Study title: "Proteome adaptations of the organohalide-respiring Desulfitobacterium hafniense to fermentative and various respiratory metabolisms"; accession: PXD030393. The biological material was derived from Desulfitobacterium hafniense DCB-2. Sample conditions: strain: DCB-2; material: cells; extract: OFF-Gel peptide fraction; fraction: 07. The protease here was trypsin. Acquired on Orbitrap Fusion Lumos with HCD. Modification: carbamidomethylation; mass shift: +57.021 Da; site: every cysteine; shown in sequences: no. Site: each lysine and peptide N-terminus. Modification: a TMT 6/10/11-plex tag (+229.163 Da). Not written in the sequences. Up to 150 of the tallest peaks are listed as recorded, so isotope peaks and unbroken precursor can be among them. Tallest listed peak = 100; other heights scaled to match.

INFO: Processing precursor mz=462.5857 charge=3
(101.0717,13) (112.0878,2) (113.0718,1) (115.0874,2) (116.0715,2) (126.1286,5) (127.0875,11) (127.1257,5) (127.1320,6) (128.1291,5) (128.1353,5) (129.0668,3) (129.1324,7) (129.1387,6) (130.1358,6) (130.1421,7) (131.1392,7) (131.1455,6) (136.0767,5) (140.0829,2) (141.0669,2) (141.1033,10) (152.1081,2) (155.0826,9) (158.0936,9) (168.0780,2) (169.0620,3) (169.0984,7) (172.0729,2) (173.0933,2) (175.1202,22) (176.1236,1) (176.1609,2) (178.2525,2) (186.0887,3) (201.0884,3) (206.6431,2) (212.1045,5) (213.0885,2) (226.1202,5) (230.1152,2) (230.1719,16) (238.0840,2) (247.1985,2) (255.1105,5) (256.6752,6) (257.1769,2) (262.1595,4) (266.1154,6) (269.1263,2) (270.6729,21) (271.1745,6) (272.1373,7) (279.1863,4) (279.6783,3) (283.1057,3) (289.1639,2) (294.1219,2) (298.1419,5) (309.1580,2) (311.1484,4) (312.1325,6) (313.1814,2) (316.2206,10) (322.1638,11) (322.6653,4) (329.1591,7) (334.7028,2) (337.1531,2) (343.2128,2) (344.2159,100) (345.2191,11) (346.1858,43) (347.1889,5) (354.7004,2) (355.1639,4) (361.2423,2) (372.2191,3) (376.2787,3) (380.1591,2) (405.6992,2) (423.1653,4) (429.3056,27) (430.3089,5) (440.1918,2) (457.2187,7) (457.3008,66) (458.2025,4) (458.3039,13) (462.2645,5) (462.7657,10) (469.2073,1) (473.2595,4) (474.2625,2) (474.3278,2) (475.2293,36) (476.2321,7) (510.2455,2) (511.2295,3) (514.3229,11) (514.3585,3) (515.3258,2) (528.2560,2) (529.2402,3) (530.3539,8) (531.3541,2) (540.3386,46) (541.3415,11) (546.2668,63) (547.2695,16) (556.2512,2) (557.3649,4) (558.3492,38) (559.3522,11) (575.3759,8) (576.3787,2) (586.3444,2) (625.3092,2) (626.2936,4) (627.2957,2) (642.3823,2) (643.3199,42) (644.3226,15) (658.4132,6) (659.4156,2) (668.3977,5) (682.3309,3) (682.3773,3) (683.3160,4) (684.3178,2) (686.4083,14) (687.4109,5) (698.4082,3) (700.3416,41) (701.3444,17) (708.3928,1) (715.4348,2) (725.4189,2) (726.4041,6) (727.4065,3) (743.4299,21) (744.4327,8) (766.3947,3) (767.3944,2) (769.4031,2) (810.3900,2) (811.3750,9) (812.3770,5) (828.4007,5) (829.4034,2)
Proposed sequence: NLTQGPAEGNR, 99%
Mods: only the fixed ones
Elemental formula: C54[13C]4H97N18[15N]O20
Mass error: +6.6 ppm
Cleavages seen: 10 of 10
Species: Desulfitobacterium hafniense
Neutral mass: 1384.735 Da
Residues the ladder does not order: none
Ions assigned:
  175.12 y1
  289.16 y2
  346.19 y3
  475.23 y4
  546.27 y5
  643.32 y6
  322.16 y6++
  700.34 y7
  828.40 y8
  344.22 b1
  457.30 b2
  558.35 b3
  686.41 b4
  743.43 b5
  158.09 y1-NH3
  272.14 y2-NH3
  329.16 y3-NH3
  457.22 y4-H2O
  458.20 y4-NH3
  528.26 y5-H2O
  529.24 y5-NH3
  625.31 y6-H2O
  626.29 y6-NH3
  682.33 y7-H2O
  683.32 y7-NH3
  810.39 y8-H2O
  811.38 y8-NH3
  405.70 y8-H2O++
  540.34 b3-H2O
  668.40 b4-H2O
  725.42 b5-H2O
  726.40 b5-NH3
  316.22 a1
  429.31 a2
  530.35 a3
  658.41 a4
  715.43 a5
  127.09 int(GP-CO)
  141.10 int(PA-CO)
  155.08 int(GP)
  169.10 int(PA)
  172.07 int(GN)
  173.09 int(AE-CO)
  186.09 int(QG)
  201.09 int(AE)
  212.10 int(TQ-H2O)
  226.12 int(GPA)
  230.12 int(TQ)
  298.14 int(PAE)
  355.16 int(GPAE)
  469.21 int(PAEGN)
  101.07 imm Q
  112.09 imm R-NH3
  230.17 whole tag
  126.13 reporter
  127.13 reporter
  127.13 reporter
  128.13 reporter
  128.14 reporter
  129.13 reporter
  129.14 reporter
  130.14 reporter
  130.14 reporter
  131.14 reporter
  131.15 reporter
  176.12 y1 iso1
  322.67 y6++ iso1
  345.22 b1 iso1
  347.19 y3 iso1
  430.31 a2 iso1
  458.30 b2 iso1
  476.23 y4 iso1
  531.35 a3 iso1
  541.34 b3-H2O iso1
  547.27 y5 iso1
  559.35 b3 iso1
  627.30 y6-NH3 iso1
  644.32 y6 iso1
  659.42 a4 iso1
  684.32 y7-NH3 iso1
  687.41 b4 iso1
  701.34 y7 iso1
  727.41 b5-NH3 iso1
  744.43 b5 iso1
  812.38 y8-NH3 iso1
  829.40 y8 iso1